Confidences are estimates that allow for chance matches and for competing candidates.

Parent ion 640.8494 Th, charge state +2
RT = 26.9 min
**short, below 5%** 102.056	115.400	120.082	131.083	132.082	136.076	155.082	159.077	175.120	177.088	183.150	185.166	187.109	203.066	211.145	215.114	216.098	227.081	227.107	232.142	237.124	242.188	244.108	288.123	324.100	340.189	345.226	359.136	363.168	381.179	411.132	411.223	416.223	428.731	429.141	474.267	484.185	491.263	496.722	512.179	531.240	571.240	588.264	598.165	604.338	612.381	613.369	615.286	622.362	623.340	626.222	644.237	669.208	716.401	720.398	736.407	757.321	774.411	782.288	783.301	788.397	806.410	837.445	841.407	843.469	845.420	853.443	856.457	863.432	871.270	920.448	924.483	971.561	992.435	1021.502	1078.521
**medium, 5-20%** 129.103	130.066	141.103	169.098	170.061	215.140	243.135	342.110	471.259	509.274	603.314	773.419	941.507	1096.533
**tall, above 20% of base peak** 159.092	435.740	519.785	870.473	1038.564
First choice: IEPAPGLEELGR (confidence 0.99)
Modified residues: none
Monoisotopic mass: 1279.6772 Da
Precursor mass error: +5.5 ppm
Intensity explained: 65%
Precursor neutral mass: 1279.684 Da
Cleavage: one end was not made by the enzyme
Ion assignments: y8++ (435.740); y8 (870.473); y10 (1038.564); y10++ (519.785); int. PA (169.098); b2 (243.135); a2 (215.140); int. PA-CO (141.103); y9++ (471.259); y7 (773.419); y9 (941.507); y5 (603.314); y6 (716.401); y9-NH3 (924.483); y4 (474.267); immonium E (102.056); b3 (340.189); y3 (345.226); int. PG (155.082); y2 (232.142); y8-NH3 (853.443); b4 (411.223); y1 (175.120); y2-NH3 (215.114)

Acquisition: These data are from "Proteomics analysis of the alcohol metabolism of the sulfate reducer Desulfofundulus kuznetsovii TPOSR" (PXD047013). Organism(s): Desulfofundulus sp. TPOSR. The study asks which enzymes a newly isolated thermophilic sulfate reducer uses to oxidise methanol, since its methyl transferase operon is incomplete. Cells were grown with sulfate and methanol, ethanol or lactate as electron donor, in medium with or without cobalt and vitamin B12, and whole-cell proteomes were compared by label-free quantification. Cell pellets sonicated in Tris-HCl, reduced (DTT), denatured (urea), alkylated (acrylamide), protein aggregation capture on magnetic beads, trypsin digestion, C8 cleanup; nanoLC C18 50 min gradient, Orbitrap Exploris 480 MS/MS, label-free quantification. Experimental condition: strain: TPOSR (DSM 110707); genome: GCF_011393055.1; material: cells; time: mid-exponential phase. Cleaved with trypsin. Instrument and fragmentation method: Orbitrap Exploris 480, HCD.